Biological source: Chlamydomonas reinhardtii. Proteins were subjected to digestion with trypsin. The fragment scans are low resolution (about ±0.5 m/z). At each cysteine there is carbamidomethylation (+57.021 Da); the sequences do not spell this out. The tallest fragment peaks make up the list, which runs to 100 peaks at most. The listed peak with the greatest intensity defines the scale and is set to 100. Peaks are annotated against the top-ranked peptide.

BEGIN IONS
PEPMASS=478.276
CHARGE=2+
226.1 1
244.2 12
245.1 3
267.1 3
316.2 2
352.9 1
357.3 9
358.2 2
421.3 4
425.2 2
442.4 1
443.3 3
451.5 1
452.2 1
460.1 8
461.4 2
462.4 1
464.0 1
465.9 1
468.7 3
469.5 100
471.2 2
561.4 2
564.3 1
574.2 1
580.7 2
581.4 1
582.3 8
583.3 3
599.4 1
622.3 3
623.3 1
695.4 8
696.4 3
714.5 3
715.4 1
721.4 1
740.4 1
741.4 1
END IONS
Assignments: 244.2 is y(2) +PK; 714.5 is y(6); 695.4 is b(6)-17; 357.3 is y(3) or b(3); 469.5 is precursor-18^2; 715.4 is y(6) 13C
Proposed sequence: QLDELLPK (very strong, 98%)
Formula: C43H74N10O14; Intensity explained: 65%; Bond coverage: 2 of 7; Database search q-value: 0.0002; Protein: Uncharacterized protein (CHLRE_02g087600v5, A0A2K3E133); Protein's organism: Chlamydomonas reinhardtii; Observed mass: 954.537 Da